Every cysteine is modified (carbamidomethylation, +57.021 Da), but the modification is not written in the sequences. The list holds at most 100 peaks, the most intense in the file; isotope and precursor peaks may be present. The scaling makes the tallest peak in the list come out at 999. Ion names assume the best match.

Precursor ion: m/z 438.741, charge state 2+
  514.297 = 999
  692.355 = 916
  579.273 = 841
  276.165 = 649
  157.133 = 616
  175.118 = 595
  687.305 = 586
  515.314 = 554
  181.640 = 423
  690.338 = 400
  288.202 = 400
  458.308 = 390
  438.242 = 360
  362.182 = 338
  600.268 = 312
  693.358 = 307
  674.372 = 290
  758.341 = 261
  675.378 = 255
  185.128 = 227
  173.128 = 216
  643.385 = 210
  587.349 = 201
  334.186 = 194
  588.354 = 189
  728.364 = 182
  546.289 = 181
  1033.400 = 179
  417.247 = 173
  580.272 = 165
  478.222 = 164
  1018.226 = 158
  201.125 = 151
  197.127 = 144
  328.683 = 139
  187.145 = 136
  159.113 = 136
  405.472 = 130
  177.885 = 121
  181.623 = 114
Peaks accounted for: 175.12 [y1], 276.17 [y2], 478.22 [y4], 579.27 [y5], 692.36 [y6], 185.13 [b2], 157.13 [a2], 580.27 [y5 iso1], 693.36 [y6 iso1]
Top hit: AIITSDTR
Reliability: high
Other candidates: n/a
Chemical formula: C36H65N11O14; Explained intensity: 34%; Source protein: Seventh homolog of septin 1 (SHS1, Q07657); Taxon: Saccharomyces cerevisiae

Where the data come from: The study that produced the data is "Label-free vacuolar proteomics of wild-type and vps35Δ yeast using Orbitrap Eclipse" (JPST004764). Organism: Saccharomyces cerevisiae. Sample conditions: strain: BY4741; material: isolated vacuoles; genotype: wild type; time: stationary phase. Protease used: trypsin. Precursors were fragmented using HCD; instrument: Orbitrap Eclipse.